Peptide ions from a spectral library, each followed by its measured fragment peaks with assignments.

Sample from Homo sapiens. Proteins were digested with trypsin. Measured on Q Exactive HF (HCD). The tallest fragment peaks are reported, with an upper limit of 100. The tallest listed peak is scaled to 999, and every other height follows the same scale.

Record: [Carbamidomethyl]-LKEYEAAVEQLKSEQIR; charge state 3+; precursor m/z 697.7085
147.113: 156 / 157.134: 109 / 159.092: 115 / 175.119: 234 <y1> / 181.061: 213
185.129: 263 / 197.129: 151 / 199.071: 154 / 200.139: 199 / 201.123: 103
215.139: 128 / 216.098: 999 / 228.134: 87 / 229.118: 129 / 240.134: 103
243.134: 85 / 244.166: 100 / 247.108: 112 / 254.186: 152 / 265.118: 176
272.171: 120 / 275.102: 112 / 275.208: 92 / 284.196: 113 / 286.104: 79
288.203: 83 <y2> / 293.114: 152 / 299.207: 187 <b2> / 311.172: 127 / 329.182: 147
338.181: 82 / 342.202: 114 / 364.151: 93 <int YEA> / 404.143: 95 <int EYE-H2O> / 422.157: 84 <int EYE>
428.251: 145 <b3> / 444.209: 309 / 466.278: 92 / 475.181: 133 / 475.324: 189
490.775: 83 / 491.274: 161 / 509.273: 223 / 545.304: 104 <y4> / 557.295: 157 <y9-NH3++>
564.232: 113 / 565.811: 95 <y9++> / 583.323: 188 / 590.379: 120 / 612.384: 374
632.336: 679 <y5> / 641.005: 165 <y16+++> / 641.346: 261 / 651.364: 114 / 670.377: 232
676.414: 403 / 686.384: 182 <y12++> / 689.412: 95 / 705.402: 97 / 725.464: 451
737.387: 98 / 743.347: 290 / 750.907: 139 <y13++> / 760.432: 513 <y6> / 784.415: 130
785.418: 161 / 791.388: 101 <b6> / 826.473: 90 / 826.983: 105 / 832.433: 235 <y14++>
838.550: 439 / 842.419: 179 / 863.447: 160 / 873.518: 358 <y7> / 883.494: 110
888.441: 164 <y15-NH3++> / 896.957: 304 <y15++> / 897.458: 545 <y15++ iso1> / 920.549: 88 / 943.469: 236
944.469: 239 <b8-NH3> / 951.633: 242 / 961.008: 239 <y16++> / 980.542: 330 / 981.543: 535
984.545: 97 <y8-NH3> / 1001.573: 326 <y8> / 1066.661: 549 / 1080.505: 93 / 1091.546: 108
1109.573: 97 / 1110.585: 115 / 1112.582: 100 / 1130.615: 589 <y9> / 1143.691: 123
1179.745: 472 / 1229.692: 246 <y10> / 1300.725: 152 <y11> / 1301.722: 190 <y11 iso1> / 1371.758: 143 <y12>
Confidence: fairly high

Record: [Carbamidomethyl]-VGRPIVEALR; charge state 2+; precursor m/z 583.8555
84.045: 183 <imm(E-H2O)> / 84.081: 344 / 86.097: 694 <imm(L/I)> / 87.056: 52 / 91.903: 33
101.071: 140 / 102.055: 126 <imm(E)> / 110.072: 190 / 112.087: 132 <imm(R-NH3)> / 113.071: 46
115.087: 98 / 116.071: 61 / 117.066: 57 / 120.081: 209 / 129.066: 66
129.102: 999 <a1> / 130.087: 82 / 136.076: 188 / 141.066: 36 / 141.102: 74
143.118: 266 / 145.097: 162 / 147.113: 128 / 155.082: 35 / 157.109: 49 <y1-H2O>
157.134: 39 <int AL-CO> / 158.092: 152 <y1-NH3> / 159.092: 40 / 169.097: 77 / 171.149: 54
173.092: 136 <int EA-CO> / 173.128: 72 / 175.119: 723 <y1> / 183.149: 73 <int PI-CO> / 185.129: 37 <int AL>
186.087: 64 / 186.124: 59 <a2> / 187.071: 36 / 196.072: 37 / 200.140: 40
201.087: 38 <int EA> / 201.124: 55 / 211.144: 65 <int PI> / 214.083: 60 / 214.117: 90 <b2>
221.103: 36 / 226.119: 48 / 230.150: 51 / 240.098: 48 / 240.134: 54
242.149: 40 / 244.130: 48 / 251.150: 34 / 254.150: 37 / 258.145: 73
271.176: 80 <y2-NH3> / 286.142: 37 / 288.204: 40 <y2> / 308.172: 67 / 322.188: 42
338.182: 41 / 342.220: 86 <a3> / 353.191: 102 <b3-NH3> / 359.240: 228 <y3> / 370.219: 291 <b3>
399.247: 66 <y7++> / 404.736: 91 <b7++> / 439.258: 34 <int PIVE> / 440.258: 69 <b8++> / 468.784: 40 <y8-NH3++>
551.290: 46 / 555.293: 36 / 562.841: 39 / 574.849: 35 <precursor-H2O++> / 575.344: 89 <precursor-NH3++>
587.353: 83 <y5> / 593.308: 36 / 622.331: 110 / 644.308: 40 / 651.428: 35 <a6>
655.335: 46 / 679.426: 55 <b6> / 690.350: 44 / 725.834: 50 / 735.420: 89
780.473: 73 <a7> / 797.488: 566 <y7> / 808.467: 188 <b7> / 822.372: 75 / 844.436: 34
863.471: 39 / 864.472: 43 / 879.503: 152 <b8> / 880.524: 84 / 882.383: 37
964.597: 110 <a9> / 992.596: 96 <b9> / 993.589: 207 <y9-NH3> / 997.400: 37 / 1010.599: 43 <y9>
Confidence: fairly high

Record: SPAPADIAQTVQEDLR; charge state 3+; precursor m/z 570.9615
120.081: 325 / 129.102: 83 / 130.066: 113 / 136.076: 92 / 141.102: 45
142.061: 54 / 143.118: 379 / 144.079: 27 / 147.113: 48 / 157.097: 149 <a2>
157.134: 26 / 158.092: 44 <y1-NH3> / 159.092: 193 / 169.097: 118 / 171.092: 23
172.072: 560 / 173.129: 134 / 175.119: 303 <y1> / 183.112: 23 / 185.092: 228 <b2>
185.165: 27 / 186.088: 46 / 187.087: 27 / 188.140: 124 / 195.075: 25
200.103: 28 / 201.123: 53 / 205.097: 23 / 212.103: 40 / 213.161: 35
215.139: 29 / 219.174: 101 / 221.129: 39 / 225.123: 27 / 228.134: 30 <a3>
232.140: 90 / 238.119: 44 <b3-H2O> / 244.166: 30 / 254.150: 85 / 256.129: 138 <b3>
271.176: 45 <y2-NH3> / 272.123: 30 / 283.140: 28 / 284.125: 416 <int PAD> / 286.117: 32
288.203: 883 <y2> / 299.172: 120 / 303.145: 254 / 331.140: 87 / 333.155: 37
337.187: 82 <int PAPA> / 343.196: 28 / 355.160: 95 <int APAD> / 362.186: 49 / 369.213: 99
396.227: 27 / 397.208: 87 <int PADI> / 400.161: 45 / 403.228: 128 <y3> / 406.204: 27 <b5-H2O>
434.204: 31 / 445.186: 78 / 452.216: 53 <int PAPAD> / 467.735: 89 / 468.244: 54 <int PADIA>
478.279: 172 / 490.242: 31 / 493.239: 40 / 521.231: 86 <b6-H2O> / 531.311: 43
532.269: 158 <y4> / 539.245: 233 <b6> / 625.347: 355 / 634.315: 103 <b7-H2O> / 639.827: 42
642.320: 137 <y5-H2O> / 643.305: 197 <y5-NH3> / 652.330: 244 <b7> / 660.330: 706 <y5> / 679.335: 52
696.381: 291 / 705.358: 47 <b8-H2O> / 723.364: 112 <b8> / 743.465: 165 / 759.397: 250 <y6>
776.495: 34 / 793.399: 195 / 810.426: 999 / 821.407: 40 / 842.536: 147
851.426: 85 <b9> / 860.448: 377 <y7> / 934.458: 37 <b10-H2O> / 953.571: 41 / 971.485: 52 <y8-NH3>
988.509: 53 <y8> / 996.508: 85 / 1008.487: 43 / 1009.052: 34 / 1041.529: 42 <y9-H2O>
Confidence: high

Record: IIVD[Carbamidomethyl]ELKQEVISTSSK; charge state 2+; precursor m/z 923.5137
129.102: 309 <y1-H2O> / 130.087: 104 <y1-NH3> / 136.076: 60 / 147.113: 187 <y1> / 169.097: 57
175.120: 62 / 199.181: 999 <a2> / 213.160: 51 <int IV> / 216.135: 62 <y2-H2O> / 227.175: 961 <b2>
234.145: 351 <y2> / 258.109: 144 <int QE> / 261.159: 125 / 272.124: 488 <int VD[Carbamidomethyl]> / 302.098: 391 <int D[Carbamidomethyl]E>
321.177: 491 <y3> / 326.242: 177 <b3> / 357.177: 106 <int QEV> / 385.208: 235 <int IVD[Carbamidomethyl]> / 399.227: 43
401.167: 557 <int VD[Carbamidomethyl]E> / 415.182: 362 <int D[Carbamidomethyl]EL> / 422.225: 341 <y4> / 456.209: 44 / 470.260: 55 <int QEVI>
498.292: 157 <b4> / 509.257: 961 <y5> / 514.250: 416 <int IVD[Carbamidomethyl]E> / 528.268: 199 / 535.245: 102
542.247: 43 / 563.314: 62 <b9++> / 565.294: 48 / 566.296: 53 / 598.357: 185
599.354: 205 / 622.342: 574 <y6> / 627.336: 512 <b5> / 642.352: 49 / 666.347: 231
721.409: 297 <y7> / 740.422: 177 <b6> / 752.395: 106 / 753.382: 46 / 760.896: 339 <y13++>
765.412: 45 / 800.376: 43 / 801.406: 48 / 801.923: 124 <y14-NH3++> / 802.437: 102
804.849: 143 / 810.429: 750 <y14++> / 850.453: 400 <y8> / 852.450: 44 / 864.403: 61
866.972: 200 <y15++> / 868.509: 61 <b7> / 872.480: 112 / 882.424: 58 / 891.924: 333
892.943: 150 / 899.447: 196 / 906.434: 165 / 914.506: 173 <precursor-H2O++> / 960.510: 140
961.487: 233 <y9-NH3> / 964.478: 49 / 978.511: 674 <y9> / 996.570: 133 <b8> / 998.529: 163
999.519: 102 / 1005.002: 107 / 1012.535: 114 / 1022.493: 125 / 1044.600: 54
1087.582: 49 / 1088.589: 53 <y10-H2O> / 1094.563: 52 / 1106.602: 808 <y10> / 1111.614: 146
1125.615: 227 <b9> / 1126.618: 238 <b9 iso1> / 1185.550: 104 / 1186.569: 51 / 1207.671: 140
1219.690: 397 <y11> / 1224.695: 261 <b10> / 1268.573: 61 / 1288.667: 713 / 1337.766: 108 <b11>
1338.769: 130 <b11 iso1> / 1348.728: 202 <y12> / 1349.749: 198 / 1473.749: 47 / 1503.783: 98
1520.781: 395 <y13> / 1603.878: 51 / 1619.844: 291 <y14> / 1620.852: 387 <y14 iso1> / 1674.792: 47
Confidence: fairly high